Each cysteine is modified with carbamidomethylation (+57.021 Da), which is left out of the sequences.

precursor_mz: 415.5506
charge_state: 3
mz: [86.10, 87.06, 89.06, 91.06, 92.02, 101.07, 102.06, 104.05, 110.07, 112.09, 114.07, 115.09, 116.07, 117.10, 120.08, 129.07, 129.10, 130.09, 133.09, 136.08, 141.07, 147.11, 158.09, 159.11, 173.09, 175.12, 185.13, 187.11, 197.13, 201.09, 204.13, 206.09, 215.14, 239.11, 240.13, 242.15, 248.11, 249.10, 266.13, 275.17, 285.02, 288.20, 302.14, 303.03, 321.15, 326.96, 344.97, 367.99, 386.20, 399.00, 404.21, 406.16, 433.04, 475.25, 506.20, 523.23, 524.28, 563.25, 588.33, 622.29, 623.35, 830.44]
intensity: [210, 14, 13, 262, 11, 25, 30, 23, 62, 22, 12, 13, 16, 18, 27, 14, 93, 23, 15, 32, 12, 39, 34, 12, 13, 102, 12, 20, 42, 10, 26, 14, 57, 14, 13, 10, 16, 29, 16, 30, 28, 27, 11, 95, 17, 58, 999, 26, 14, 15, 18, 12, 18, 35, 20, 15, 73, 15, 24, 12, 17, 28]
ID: QHQEVVSVYR (confidence 99%)
Formula: C54H85N17O17
Calculated monoisotopic mass: 1243.6309 Da
Precursor mass error: -0.8 ppm
Bond coverage: 5 of 9
Neutral mass: 1243.630 Da
Ions assigned: {"y(1)": 175.12, "y(4)": 524.28, "immonium H": 110.07, "y(1)-NH3": 158.09, "immonium Y": 136.08, "immonium E": 102.06, "b(2)-NH3": 249.10, "a(1)": 101.07, "immonium R-NH3": 112.09, "b(4)-NH3": 506.20, "y(2)-NH3": 321.15, "y(5)": 623.35, "b(2)-H2O": 248.11, "b(2)": 266.13, "b(4)": 523.23, "b(5)": 622.29}

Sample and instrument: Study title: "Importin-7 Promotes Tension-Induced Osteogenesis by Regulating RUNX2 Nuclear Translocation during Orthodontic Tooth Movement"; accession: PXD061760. Origin (species): Rattus norvegicus. Conditions of this sample: material: bone marrow mesenchymal stem cells (lysate); pull-down: anti-IPO7 antibody; extract: immunoprecipitate. Proteolysis: trypsin. What were the spectra measured on? Q Exactive. These are deconvoluted peaks, so an ion of higher charge, the precursor included, can appear at its 1+ m/z.